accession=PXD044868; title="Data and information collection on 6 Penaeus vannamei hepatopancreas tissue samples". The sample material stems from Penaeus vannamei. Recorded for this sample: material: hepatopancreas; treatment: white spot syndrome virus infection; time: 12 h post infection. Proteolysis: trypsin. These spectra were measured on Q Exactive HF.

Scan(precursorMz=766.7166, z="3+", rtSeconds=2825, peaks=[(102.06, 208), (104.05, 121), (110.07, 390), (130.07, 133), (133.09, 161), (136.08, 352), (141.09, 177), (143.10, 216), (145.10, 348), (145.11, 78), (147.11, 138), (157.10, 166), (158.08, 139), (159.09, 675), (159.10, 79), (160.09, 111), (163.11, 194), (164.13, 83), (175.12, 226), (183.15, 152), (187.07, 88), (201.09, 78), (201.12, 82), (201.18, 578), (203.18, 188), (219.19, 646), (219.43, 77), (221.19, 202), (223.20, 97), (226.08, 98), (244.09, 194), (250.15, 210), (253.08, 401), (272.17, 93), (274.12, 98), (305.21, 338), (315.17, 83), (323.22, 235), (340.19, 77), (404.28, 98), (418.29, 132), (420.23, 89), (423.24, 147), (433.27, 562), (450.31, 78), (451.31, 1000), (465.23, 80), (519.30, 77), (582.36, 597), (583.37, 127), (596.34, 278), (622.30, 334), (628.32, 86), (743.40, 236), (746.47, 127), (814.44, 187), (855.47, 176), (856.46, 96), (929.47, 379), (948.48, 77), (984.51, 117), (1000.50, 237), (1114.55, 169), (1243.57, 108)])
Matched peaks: 451.31 is y1 | 582.36 is y2 | 855.47 is y4 | 984.51 is y5 | 433.27 is b1 | 596.34 is b2 | 743.40 is b3 | 814.44 is b4 | 929.47 is b5 | 1000.50 is b6 | 1114.55 is b7 | 1243.57 is b8 | 102.06 is Imm-E | 104.05 is Imm-M | 136.08 is Imm-Y | 159.09 is Imm-W
Peptide call: (itraq8)-QYFADANEAESWMK(itraq8)
Confidence: 0.99
Also possible: nothing close
Chemical formula: C89[13C]14H152N24[15N]2O31S; Calculated mass: 2297.1248 Da; Precursor error: +1.4 ppm; Bonds covered: 12 of 13; Species: Penaeus vannamei; Neutral mass: 2297.128 Da